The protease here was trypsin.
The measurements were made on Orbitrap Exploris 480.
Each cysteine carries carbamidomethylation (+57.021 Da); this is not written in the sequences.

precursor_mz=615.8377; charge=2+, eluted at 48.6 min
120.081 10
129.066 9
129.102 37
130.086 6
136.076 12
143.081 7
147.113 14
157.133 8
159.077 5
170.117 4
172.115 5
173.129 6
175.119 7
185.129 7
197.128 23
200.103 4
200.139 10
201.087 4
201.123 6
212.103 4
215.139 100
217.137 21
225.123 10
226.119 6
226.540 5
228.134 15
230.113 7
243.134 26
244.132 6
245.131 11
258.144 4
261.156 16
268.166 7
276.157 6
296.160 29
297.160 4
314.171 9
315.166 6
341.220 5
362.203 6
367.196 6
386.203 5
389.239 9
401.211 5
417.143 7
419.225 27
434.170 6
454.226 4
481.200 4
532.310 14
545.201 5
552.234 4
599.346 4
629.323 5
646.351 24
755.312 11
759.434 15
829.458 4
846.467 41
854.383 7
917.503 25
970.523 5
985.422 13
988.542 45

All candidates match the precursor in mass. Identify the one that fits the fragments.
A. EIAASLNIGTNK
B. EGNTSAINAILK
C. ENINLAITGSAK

A
Matched b and y ions: 13 for A, 1 for B and 2 for C.

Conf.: 99%
Annotation:
y1-18 129.102
y1-17 130.086
internal AA 143.081
y1 147.113
internal IA-28 157.133
internal AS 159.077
internal SL-28 173.129
internal IA 185.129
internal LN-28 200.139
internal SL 201.123
internal AAS-18 212.103
a2 215.139
b2-18 225.123
internal LN 228.134
internal AAS 230.113
b2 243.134
y2-17 244.132
y2 261.156
b3-18 296.160
b3 314.171
y6-17^2+ 315.166
internal LNI 341.220
y3 362.203
b4-18 367.196
internal ASLN 386.203
y4-18 401.211
y4 419.225
b5-18 454.226
y5 532.310
y6-17 629.323
y6 646.351
y7 759.434
y8 846.467
y9 917.503
b10 970.523
y10 988.542